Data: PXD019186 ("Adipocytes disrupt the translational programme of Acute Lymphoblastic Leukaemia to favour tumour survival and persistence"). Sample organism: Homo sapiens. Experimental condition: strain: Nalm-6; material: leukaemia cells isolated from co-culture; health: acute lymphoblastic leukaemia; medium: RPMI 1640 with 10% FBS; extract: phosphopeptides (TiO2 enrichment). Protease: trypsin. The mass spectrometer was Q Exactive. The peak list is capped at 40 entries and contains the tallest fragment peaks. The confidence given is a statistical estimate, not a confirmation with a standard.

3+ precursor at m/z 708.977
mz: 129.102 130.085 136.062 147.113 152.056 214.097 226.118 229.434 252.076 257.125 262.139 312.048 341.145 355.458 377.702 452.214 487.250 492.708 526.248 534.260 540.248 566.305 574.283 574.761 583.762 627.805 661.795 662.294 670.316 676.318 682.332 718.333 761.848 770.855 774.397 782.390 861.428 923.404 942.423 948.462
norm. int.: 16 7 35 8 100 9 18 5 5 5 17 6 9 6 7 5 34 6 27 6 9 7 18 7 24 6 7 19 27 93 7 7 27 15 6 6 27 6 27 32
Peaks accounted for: y(1) 147.113, y(2) 262.139, y(4) 487.250, y(5) 574.283, y(7) 774.397, y(8) 861.428, y(9) 948.462, b(5) 566.305, y(1)-H2O 129.102, y(1)-NH3 130.085, y(10)-H2O^2 534.260, b(7)-H3PO4 782.390, b(8)-H3PO4 942.423, b(9)-H3PO4^2 540.248, b(10)-H3PO4^2 583.762, b(14)-H3PO4^2 770.855, p-H3PO4^3 676.318, int PQ 226.118, int PQD 341.145
Peptide call: SPRPQS(ph)FC(cam)HSSSISPQDK
Confidence in the match: 75%
Could also be: S(ph)PRPQSFC(cam)HSSSISPQDK, probability 25%
Same sequence; the site is what is uncertain.
From protein: Arf-GAP with SH3 domain, ANK repeat and PH domain-containing protein 1 (ASAP1, Q9ULH1)
Position in protein: 733-750
Observed mass: 2123.909 Da